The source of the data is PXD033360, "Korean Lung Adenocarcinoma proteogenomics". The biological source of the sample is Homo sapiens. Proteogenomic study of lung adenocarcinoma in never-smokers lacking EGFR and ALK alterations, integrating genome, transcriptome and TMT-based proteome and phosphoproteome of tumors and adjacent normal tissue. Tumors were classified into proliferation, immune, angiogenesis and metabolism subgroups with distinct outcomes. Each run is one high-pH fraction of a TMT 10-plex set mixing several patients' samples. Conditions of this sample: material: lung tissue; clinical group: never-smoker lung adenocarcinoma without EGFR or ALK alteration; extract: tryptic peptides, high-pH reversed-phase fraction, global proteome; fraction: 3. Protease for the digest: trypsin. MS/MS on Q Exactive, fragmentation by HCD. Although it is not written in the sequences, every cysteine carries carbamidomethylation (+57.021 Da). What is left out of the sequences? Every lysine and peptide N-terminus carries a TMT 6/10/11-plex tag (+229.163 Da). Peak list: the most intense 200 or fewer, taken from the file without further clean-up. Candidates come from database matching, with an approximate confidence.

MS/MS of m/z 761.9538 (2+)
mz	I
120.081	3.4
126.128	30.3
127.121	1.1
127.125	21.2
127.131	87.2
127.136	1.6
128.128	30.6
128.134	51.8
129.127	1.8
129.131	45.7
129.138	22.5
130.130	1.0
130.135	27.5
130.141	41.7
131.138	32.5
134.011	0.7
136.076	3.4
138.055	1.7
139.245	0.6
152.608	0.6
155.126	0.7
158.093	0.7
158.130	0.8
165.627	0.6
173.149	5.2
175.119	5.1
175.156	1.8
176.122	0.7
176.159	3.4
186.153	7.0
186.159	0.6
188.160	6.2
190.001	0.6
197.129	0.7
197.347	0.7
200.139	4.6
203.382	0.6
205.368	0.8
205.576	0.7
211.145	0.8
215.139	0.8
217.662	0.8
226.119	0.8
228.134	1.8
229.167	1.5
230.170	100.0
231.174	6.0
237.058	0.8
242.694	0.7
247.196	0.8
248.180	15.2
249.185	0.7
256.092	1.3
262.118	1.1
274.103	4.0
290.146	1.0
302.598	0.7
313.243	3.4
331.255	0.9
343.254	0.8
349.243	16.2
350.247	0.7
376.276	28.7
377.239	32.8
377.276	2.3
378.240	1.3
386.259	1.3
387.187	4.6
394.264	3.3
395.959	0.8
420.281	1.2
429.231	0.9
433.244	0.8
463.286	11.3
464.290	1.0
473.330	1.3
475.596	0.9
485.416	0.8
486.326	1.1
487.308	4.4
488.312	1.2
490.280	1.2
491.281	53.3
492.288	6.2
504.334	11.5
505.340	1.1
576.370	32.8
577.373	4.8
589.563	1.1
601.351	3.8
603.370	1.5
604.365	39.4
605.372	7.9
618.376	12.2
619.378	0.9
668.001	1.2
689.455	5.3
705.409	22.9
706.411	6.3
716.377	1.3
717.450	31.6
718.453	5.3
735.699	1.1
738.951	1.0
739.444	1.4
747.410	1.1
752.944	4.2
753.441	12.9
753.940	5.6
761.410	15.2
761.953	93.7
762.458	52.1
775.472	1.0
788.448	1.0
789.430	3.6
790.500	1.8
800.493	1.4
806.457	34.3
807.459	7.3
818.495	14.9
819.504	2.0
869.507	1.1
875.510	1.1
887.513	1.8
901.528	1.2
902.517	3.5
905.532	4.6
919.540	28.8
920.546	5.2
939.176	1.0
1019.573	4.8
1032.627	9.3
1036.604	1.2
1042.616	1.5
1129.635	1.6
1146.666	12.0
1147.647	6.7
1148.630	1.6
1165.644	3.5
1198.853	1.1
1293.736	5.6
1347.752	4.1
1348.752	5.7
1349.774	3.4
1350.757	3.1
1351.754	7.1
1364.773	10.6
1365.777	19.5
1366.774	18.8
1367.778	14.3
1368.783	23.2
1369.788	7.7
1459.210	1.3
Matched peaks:
* 120.081 = imm F
* 126.128 = tag reporter
* 127.121 = tag reporter
* 127.125 = tag reporter
* 127.131 = tag reporter
* 127.136 = tag reporter
* 128.128 = tag reporter
* 128.134 = tag reporter
* 129.127 = tag reporter
* 129.131 = tag reporter
* 129.138 = tag reporter
* 130.130 = tag reporter
* 130.135 = tag reporter
* 130.141 = tag reporter
* 131.138 = tag reporter
* 197.129 = int(LT-H2O)
* 200.139 = int(NI-CO)
* 215.139 = int(LT)
* 228.134 = int(NI)
* 230.170 = whole tag
* 231.174 = whole tag M+1
* 349.243 = a_1+
* 350.247 = a_1+ M+1
* 376.276 = y_1+
* 377.239 = b_1+
* 377.276 = y_1+ M+1
* 378.240 = b_1+ M+1
* 463.286 = a_2+
* 464.290 = a_2+ M+1
* 486.326 = y_2-H2O+
* 487.308 = y_2-NH3+
* 488.312 = y_2-NH3+ M+1
* 491.281 = b_2+
* 492.288 = b_2+ M+1
* 504.334 = y_2+
* 505.340 = y_2+ M+1
* 576.370 = a_3+
* 577.373 = a_3+ M+1
* 601.351 = y_3-NH3+
* 604.365 = b_3+
* 605.372 = b_3+ M+1
* 618.376 = y_3+
* 619.378 = y_3+ M+1
* 689.455 = a_4+
* 705.409 = y_4+
* 706.411 = y_4+ M+1
* 717.450 = b_4+
* 718.453 = b_4+ M+1
* 752.944 = p-H2O++
* 753.441 = p-NH3++
* 753.940 = p-NH3++ M+1
* 761.953 = p++
* 762.458 = p++ M+1
* 788.448 = y_5-H2O+
* 789.430 = y_5-NH3+
* 790.500 = a_5+
* 800.493 = b_5-H2O+
* 806.457 = y_5+
* 807.459 = y_5+ M+1
* 818.495 = b_5+
* 819.504 = b_5+ M+1
* 887.513 = b_6-H2O+
* 901.528 = y_6-H2O+
* 902.517 = y_6-NH3+
* 905.532 = b_6+
* 919.540 = y_6+
* 920.546 = y_6+ M+1
* 1019.573 = b_7+
* 1032.627 = y_7+
* 1146.666 = y_8+
Peptide: FNILTSNQK
Confidence: 0.99
PTMs: only the fixed ones
Chemical formula: C63[13C]8H117N15[15N]2O19
Theoretical neutral mass: 1521.8921 Da
Intensity explained: 81%
Bonds covered: 8 of 8
Taxon: Homo sapiens
Observed mass: 1521.893 Da